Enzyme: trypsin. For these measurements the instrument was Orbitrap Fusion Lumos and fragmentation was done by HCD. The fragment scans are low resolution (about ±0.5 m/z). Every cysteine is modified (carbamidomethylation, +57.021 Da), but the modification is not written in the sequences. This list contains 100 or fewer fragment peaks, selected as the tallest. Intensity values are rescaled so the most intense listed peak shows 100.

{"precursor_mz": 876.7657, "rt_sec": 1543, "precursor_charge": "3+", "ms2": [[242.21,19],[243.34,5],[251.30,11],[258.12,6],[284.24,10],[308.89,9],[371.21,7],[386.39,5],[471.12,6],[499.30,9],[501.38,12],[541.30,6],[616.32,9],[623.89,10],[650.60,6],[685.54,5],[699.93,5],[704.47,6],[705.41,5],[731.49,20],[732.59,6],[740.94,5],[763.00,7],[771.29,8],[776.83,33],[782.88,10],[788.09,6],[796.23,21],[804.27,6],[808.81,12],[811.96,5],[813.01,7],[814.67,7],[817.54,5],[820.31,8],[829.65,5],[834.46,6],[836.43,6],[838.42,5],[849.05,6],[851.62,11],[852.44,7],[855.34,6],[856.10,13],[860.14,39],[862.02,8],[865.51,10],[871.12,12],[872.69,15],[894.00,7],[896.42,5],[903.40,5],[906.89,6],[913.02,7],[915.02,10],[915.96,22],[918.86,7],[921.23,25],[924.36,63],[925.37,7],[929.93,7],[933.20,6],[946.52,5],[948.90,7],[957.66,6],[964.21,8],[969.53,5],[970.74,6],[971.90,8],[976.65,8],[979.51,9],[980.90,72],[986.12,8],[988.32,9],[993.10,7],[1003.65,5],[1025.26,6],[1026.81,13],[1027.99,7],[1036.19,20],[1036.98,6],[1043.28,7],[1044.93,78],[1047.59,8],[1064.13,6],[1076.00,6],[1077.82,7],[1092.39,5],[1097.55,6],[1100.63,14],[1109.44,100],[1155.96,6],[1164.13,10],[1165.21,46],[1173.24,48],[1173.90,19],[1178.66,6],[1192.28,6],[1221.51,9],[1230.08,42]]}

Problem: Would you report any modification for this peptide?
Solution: Nope.

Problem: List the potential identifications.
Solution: AVIQEQLQQESENSAELDDIRGR
Match confidence: confident
Could also be: nothing close

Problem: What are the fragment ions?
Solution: y4+ = 501.38, y4++ = 251.30, y5+ = 616.32, y5++ = 308.89, y6+ = 731.49, y14++ = 796.23, y15++ = 860.14, y16++ = 924.36, y17++ = 980.90, y18++ = 1044.93, y19++ = 1109.44, y20++ = 1173.24, y21++ = 1230.08, b3+ = 284.24, b5+ = 541.30, y16-H2O++ = 915.02, y20-H2O++ = 1164.13, prec-H2O+++ = 871.12, y6+ 13C = 732.59